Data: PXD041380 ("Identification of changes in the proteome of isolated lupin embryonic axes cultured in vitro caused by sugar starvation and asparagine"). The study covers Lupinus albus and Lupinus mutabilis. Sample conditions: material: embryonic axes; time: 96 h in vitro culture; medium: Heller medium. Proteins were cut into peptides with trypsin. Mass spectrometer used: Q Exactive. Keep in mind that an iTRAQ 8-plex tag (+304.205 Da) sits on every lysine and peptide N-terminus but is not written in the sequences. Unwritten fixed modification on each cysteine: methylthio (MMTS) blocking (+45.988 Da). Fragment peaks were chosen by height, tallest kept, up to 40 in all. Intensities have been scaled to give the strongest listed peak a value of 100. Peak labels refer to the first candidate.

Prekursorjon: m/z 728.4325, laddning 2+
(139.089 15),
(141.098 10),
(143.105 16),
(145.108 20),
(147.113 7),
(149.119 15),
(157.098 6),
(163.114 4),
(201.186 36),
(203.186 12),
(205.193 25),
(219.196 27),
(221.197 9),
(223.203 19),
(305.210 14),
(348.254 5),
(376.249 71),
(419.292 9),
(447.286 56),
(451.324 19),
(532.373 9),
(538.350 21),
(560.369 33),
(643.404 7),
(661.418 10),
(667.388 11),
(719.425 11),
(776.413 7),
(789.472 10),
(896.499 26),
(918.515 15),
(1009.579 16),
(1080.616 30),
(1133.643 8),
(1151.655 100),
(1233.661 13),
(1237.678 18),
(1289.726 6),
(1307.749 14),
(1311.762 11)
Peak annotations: 451.324: y1 +K; 538.350: y2 +S; 667.388: y3 +E; 896.499: y5 +TQ; 1009.579: y6 +I; 1080.616: y7 +A; 376.249: b1 +A; 447.286: b2 +A; 560.369: b3 +I; 661.418: b4 +T; 789.472: b5 +Q; 918.515: b6 +E; 643.404: b4-H2O; 348.254: a1; 419.292: a2; 532.373: a3; 719.425: precursor-H2O++; 305.210: tag ion
Top hit: AAITQESK [0.99]
Monoisotopic mass: 1454.8554 Da
Matched intensity: 48%
Backbone bonds with an ion: 7 of 7
Precursor neutral mass: 1454.850 Da
Order not shown by the fragments: none